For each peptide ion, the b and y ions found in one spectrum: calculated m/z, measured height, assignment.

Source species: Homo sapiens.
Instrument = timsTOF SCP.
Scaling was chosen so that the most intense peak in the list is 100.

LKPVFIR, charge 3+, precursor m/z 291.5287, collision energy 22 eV
288.203	55	y2
339.239	24	b3
435.271	69	y3
534.340	100	y4
631.393	51	y5

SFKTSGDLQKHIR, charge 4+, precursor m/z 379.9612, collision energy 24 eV
288.203	54	y2
425.262	77	y3
455.267	46	y7++
483.778	48	y8++
551.282	26	b5
553.357	100	y4
681.415	24	y5
723.331	67	b7
1154.628	38	y10

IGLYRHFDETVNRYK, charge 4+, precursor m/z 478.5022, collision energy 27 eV
310.176	89	y2
370.714	25	b6++
455.243	75	y7++
466.277	62	y3
501.761	80	b8++
580.320	40	y4
586.291	100	y9++
603.361	30	b5
679.389	27	y5
732.871	53	y11++
740.420	54	b6
780.436	55	y6
909.479	59	y7
1024.506	21	y8

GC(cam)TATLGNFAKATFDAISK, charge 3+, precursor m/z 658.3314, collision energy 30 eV
218.059	23	b2
234.145	23	y2
319.107	54	b3
390.144	54	b4
418.266	76	y4
490.774	100	y9++
491.192	34	b5
533.293	37	y5
561.274	32	b11++
599.827	58	y11++
604.276	55	b6
656.848	36	y12++
685.359	53	y13++
741.901	50	y14++
781.409	23	y7
792.425	26	y15++
827.944	56	y16++
852.446	19	y8
878.467	83	y17++

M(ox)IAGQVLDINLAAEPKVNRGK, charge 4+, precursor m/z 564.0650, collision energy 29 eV
261.127	23	b2
332.164	27	b3
351.224	35	y6++
399.751	100	y7++
464.272	59	y8++
474.278	34	y4
517.244	73	b5
535.309	87	y10++
573.347	18	y5
591.851	30	y11++
616.312	100	b6
648.873	62	y12++
701.442	19	y6
705.415	35	y13++
762.928	76	y14++
798.494	61	y7
819.470	50	y15++
844.423	48	b8
927.537	37	y8
998.574	38	y9
1069.611	29	y10
1182.695	36	y11

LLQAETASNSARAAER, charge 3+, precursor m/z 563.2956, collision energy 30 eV
227.175	60	b2
355.234	11	b3
375.199	5	y3
380.707	36	y7++
437.728	45	y8++
446.236	22	y4
481.244	58	y9++
516.763	48	y10++
567.286	48	y11++
631.808	44	y12++
656.361	31	b6
667.326	76	y13++
731.356	100	y14++
757.384	18	b15++
760.406	14	y7
787.898	27	y15++
814.430	16	b8
874.449	24	y8
1015.505	10	b10
1032.518	6	y10

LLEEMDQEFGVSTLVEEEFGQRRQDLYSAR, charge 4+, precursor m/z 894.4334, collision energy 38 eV
227.175	77	b2
356.218	100	b3
485.261	81	b4
496.251	35	y4
609.336	36	y5
616.301	60	b5
675.355	14	y11++
724.362	46	y6
731.328	88	b6
748.889	39	y12++
813.411	44	y13++
852.421	21	y7
859.387	71	b7
988.429	25	b8
1048.530	37	y17++
1142.569	35	y19++

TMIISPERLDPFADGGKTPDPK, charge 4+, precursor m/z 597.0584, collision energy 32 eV
233.095	37	b2
244.166	100	y2
343.198	17	y6++
346.180	37	b3
359.193	28	y3
400.219	24	y8++
456.245	31	y4
457.733	18	y9++
459.264	9	b4
493.251	15	y10++
546.296	20	b5
557.293	20	y5
615.312	11	y12++
627.332	13	b11++
643.348	11	b6
672.825	18	y13++
685.388	11	y6
700.866	8	b12++
729.367	13	y14++
736.384	26	b13++
742.409	13	y7
793.898	13	b14++
799.431	19	y8
807.418	8	y15++
822.409	15	b15++
871.939	17	y16++
914.458	15	y9
914.967	7	b17++
920.465	27	y17++
963.981	46	y18++
965.491	21	b18++
985.495	13	y10
1041.576	10	b9
1132.563	8	y11
1229.616	7	y12

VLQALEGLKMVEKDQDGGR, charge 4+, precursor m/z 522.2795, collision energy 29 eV
289.162	58	y3
341.218	38	b3
404.189	51	y4
532.247	77	y5
567.764	81	y10++
631.812	50	y11++
647.274	100	y6
716.864	50	y13++
775.369	50	y7
873.446	56	y16++
904.412	74	y8
1003.480	29	y9

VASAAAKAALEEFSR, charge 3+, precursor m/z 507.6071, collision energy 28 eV
269.635	67	y4++
329.182	52	b4
400.219	40	b5
409.219	25	y3
525.783	53	y9++
538.262	33	y4
561.301	39	y10++
596.820	66	y11++
599.351	20	b7
632.338	17	y12++
667.305	100	y5
675.854	73	y13++
711.373	51	y14++
780.389	22	y6
851.426	45	y7
922.463	36	y8
1050.558	29	y9
1121.595	25	y10
1192.632	28	y11

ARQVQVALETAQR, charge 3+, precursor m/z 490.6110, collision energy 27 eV
228.146	39	b2
292.169	89	b5++
303.178	26	y2
341.703	63	b6++
356.204	63	b3
374.215	49	y3
455.272	49	b4
475.262	88	y4
557.814	41	y10++
583.331	84	b5
584.328	51	b11++
604.305	76	y5
682.399	52	b6
717.389	100	y6
753.437	56	b7
788.426	37	y7
866.521	34	b8
887.495	29	y8

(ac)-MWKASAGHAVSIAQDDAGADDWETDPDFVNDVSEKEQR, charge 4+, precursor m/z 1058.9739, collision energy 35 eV
303.178	51	y2
360.138	82	b2
456.213	60	b8++
488.233	70	b3
491.732	46	b9++
541.266	100	b10++
552.768	60	y9++
559.270	45	b4
584.782	81	b11++
641.324	99	b12++
646.302	66	b5
675.836	85	y11++
676.843	66	b13++
689.358	39	y5
740.872	40	b14++
776.390	33	y6
781.876	63	y13++
798.385	72	b15++
855.899	43	b16++
875.458	51	y7
889.913	45	y15++
891.417	39	b17++
911.419	23	b8
954.435	60	y16++
955.447	48	b19++
982.456	30	b9
990.485	69	y8
1047.474	56	y17++
1070.474	52	b21++
1104.528	19	y9
1168.557	9	b11

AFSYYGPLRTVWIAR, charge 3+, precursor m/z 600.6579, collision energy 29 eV
273.163	49	y4++
306.145	7	b3
469.208	17	b4
556.340	63	y9++
578.793	74	b10++
584.851	41	y10++
666.383	98	y11++
747.914	45	y12++
791.430	100	y13++
813.427	60	b14++